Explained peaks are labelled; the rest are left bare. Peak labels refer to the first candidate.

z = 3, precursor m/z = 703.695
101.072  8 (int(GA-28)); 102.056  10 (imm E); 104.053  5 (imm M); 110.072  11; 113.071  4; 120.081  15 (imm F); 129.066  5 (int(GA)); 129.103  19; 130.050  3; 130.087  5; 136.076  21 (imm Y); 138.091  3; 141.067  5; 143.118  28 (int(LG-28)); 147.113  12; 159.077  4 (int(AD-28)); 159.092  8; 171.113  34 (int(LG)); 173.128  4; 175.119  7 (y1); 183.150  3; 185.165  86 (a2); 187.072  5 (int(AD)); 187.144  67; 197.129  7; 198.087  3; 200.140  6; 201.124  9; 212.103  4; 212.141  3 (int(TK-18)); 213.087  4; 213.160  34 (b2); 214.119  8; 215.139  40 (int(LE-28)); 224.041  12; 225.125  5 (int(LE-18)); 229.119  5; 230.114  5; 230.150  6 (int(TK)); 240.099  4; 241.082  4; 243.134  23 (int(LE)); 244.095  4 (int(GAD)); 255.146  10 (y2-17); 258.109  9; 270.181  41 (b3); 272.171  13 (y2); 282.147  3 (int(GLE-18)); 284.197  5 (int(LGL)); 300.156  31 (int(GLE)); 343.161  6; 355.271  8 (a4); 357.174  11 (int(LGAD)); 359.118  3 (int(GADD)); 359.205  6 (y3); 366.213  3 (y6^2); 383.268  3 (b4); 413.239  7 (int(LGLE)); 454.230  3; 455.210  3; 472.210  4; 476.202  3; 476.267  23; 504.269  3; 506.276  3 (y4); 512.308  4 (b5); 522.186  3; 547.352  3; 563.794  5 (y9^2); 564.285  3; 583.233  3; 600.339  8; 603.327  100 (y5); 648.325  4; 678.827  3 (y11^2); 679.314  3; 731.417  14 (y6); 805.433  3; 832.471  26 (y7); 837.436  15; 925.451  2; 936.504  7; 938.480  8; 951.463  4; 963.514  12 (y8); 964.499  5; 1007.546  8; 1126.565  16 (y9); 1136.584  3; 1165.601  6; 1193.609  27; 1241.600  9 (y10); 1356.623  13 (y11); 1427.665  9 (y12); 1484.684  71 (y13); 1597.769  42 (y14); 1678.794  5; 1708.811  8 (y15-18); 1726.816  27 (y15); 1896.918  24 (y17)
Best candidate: VLGLELGADDYMTKPFSPR - 0.99
Calculated monoisotopic mass: 2108.0612 Da | Matched intensity: 69% | Bonds covered: 17 of 18 | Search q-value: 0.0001 | Measured neutral mass: 2108.063 Da

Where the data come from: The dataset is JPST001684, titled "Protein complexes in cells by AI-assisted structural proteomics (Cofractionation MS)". Species sampled: Bacillus subtilis subsp. subtilis str. 168. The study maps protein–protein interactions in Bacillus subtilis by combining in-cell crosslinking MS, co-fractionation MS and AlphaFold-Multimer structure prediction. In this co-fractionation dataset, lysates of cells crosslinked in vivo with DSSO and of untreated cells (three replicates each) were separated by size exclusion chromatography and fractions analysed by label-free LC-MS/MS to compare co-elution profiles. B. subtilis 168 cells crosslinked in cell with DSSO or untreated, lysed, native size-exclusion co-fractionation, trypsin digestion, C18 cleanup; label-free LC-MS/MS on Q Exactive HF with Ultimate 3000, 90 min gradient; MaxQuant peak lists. The proteins had been digested by trypsin.